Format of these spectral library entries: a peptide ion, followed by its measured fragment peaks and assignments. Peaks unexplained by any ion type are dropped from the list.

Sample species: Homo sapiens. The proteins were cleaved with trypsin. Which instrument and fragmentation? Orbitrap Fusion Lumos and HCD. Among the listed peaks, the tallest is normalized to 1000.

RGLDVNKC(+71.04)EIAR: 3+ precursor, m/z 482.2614
175.1195 144 y1 | 246.1574 68 y2 | 304.0963 49 int C(+71.04)E | 331.6693 75 y5(2+) |
359.2414 169 y3 | 383.7158 96 b7-17(2+) | 395.7168 210 y6(2+) | 442.2428 942 b4 |
452.7391 90 y7(2+) | 470.7420 57 b8-17(2+) | 476.2591 52 p-18(3+) | 476.5875 609 p-17(3+) |
479.2532 112 b8(2+) | 488.2849 539 y4 | 493.7588 88 y8-17(2+) | 502.2749 108 y8(2+) |
541.3101 352 b5 | 627.3547 84 a6 | 638.3242 52 b6-17 | 655.3534 385 b6 |
662.3307 1000 y5 | 766.4291 51 b7-17 | 783.4471 174 b7 | 790.4247 185 y6 |
904.4757 56 y7
Estimated confidence: 90%

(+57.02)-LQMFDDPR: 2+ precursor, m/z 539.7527
104.0530 33 immonium M | 120.0810 66 immonium F | 143.1182 452 a1 | 175.1193 116 y1 |
255.1487 81 y2-17 | 271.1773 24 a2 | 272.1731 1000 y2 | 299.1725 152 b2 |
430.2118 38 b3 | 649.2958 55 y5 | 891.3691 30 y7-17 | 908.3981 49 y7
Estimated confidence: 90%